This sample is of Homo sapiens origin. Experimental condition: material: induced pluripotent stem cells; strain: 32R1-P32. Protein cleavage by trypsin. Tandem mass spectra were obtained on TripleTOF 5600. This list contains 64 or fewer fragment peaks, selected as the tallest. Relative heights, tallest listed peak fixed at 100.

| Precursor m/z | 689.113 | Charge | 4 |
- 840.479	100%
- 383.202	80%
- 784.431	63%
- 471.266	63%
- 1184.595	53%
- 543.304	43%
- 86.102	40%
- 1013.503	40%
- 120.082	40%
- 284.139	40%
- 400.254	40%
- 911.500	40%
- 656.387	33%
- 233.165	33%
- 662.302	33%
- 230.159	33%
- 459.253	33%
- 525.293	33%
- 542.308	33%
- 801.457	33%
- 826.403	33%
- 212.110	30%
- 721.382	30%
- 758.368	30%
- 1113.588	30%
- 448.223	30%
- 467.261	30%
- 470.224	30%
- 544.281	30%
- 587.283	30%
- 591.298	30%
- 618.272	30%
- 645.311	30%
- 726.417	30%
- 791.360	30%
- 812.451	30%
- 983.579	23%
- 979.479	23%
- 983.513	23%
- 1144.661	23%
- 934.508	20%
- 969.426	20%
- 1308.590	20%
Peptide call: FLNPAVVAPDAFDIVAMAAGGALAAPQR - 0.90
Mods: none
Monoisotopic mass: 2752.4371 Da
Matched intensity: 31%
Backbone bonds with an ion: 7 of 27
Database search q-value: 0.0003
Protein match: Ras GTPase-activating-like protein IQGAP3 (IQGAP3, Q86VI3)
Residues: 1179-1206
Order taken from the database: F1-A8, P9-A16, M17-A18, A22-L23, A25-R28
Peaks accounted for: 120.08 -> immonium F | 233.17 -> a2 | 383.20 -> y3-NH3 | 471.27 -> y4 | 542.31 -> y5 | 726.42 -> y7 | 812.45 -> b8 | 840.48 -> y9 | 911.50 -> y10 | 1113.59 -> y12